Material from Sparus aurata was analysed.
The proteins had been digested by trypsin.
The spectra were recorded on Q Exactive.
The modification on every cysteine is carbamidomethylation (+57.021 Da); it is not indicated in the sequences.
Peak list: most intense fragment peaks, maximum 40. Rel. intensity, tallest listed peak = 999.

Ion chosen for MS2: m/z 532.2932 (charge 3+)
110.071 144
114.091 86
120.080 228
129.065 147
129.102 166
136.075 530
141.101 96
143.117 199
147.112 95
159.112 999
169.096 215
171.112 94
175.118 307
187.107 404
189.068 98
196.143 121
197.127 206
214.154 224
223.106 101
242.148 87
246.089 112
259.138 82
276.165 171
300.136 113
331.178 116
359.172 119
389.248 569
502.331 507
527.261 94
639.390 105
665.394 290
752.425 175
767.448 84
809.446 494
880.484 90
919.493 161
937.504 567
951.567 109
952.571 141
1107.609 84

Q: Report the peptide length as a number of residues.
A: 16 amino acid residues.

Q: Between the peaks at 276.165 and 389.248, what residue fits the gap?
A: Gap 113.083: leucine or isoleucine (L/I), residue mass 113.084.

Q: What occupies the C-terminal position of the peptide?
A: R = arginine.

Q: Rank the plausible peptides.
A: {"SVIGMGIGAGSYILTR": "99%"}

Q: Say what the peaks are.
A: y1 +R at 175.12; y2 +T at 276.17; y3 +L at 389.25; y4 +I at 502.33; y5 +Y at 665.39; y6 +S at 752.43; y7 +G at 809.45; y8 +A at 880.48; y9 +G at 937.50; y11 +GI at 1107.61; b2 +SV at 187.11; y2-NH3 at 259.14; y9-H2O at 919.49; b2-H2O at 169.10; b6-H2O at 527.26; a2 at 159.11; internal GA at 129.07; internal IG-CO at 143.12; internal IG at 171.11; internal GM at 189.07; internal IGA at 242.15; internal GMG at 246.09; internal IGMG at 359.17; Imm-Y at 136.08

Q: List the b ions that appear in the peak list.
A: b2.

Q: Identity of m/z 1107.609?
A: m/z 1107.609: y11, the last 11 residues (GIGAGSYILTR), charge 1+.

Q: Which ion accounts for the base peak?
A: m/z 159.112: a2, the first 2 residues (SV), charge 1+, minus CO.

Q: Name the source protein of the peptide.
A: N-myc downstream regulated 1a (NDRG1, A0A671Y858), residues 145 to 160.